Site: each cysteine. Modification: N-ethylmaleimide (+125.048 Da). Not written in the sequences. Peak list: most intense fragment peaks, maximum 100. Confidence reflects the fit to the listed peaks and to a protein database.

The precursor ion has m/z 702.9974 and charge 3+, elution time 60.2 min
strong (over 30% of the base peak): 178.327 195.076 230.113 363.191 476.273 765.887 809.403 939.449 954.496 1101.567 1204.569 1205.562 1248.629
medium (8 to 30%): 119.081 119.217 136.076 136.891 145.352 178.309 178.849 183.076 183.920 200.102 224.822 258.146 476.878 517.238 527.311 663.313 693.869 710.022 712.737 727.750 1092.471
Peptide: TQMESPNAFFPHTEETLK
Certainty: 0.90
Modifications: none
Elemental formula: C93H139N23O31S
Intensity explained: 46%
Cleavages seen: 6 of 17
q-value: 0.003
Observed mass: 2105.970 Da
Residues the ladder does not order: T1-Q2, M3-E4, P6-A8, P11-K18
Identified fragments: b2 (230.113); y13 2+ (765.887); y14 2+ (809.403); y16 2+ (939.449); y8 (954.496); y9 (1101.567); y10 (1248.629)

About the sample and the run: The study's record names Yarrowia lipolytica and Rhodotorula toruloides. Sample conditions: strain: IFO0880; material: cells; method: label-free data-dependent acquisition, Orbitrap Fusion Lumos. The sample was digested using trypsin. Fragment ions were generated by HCD.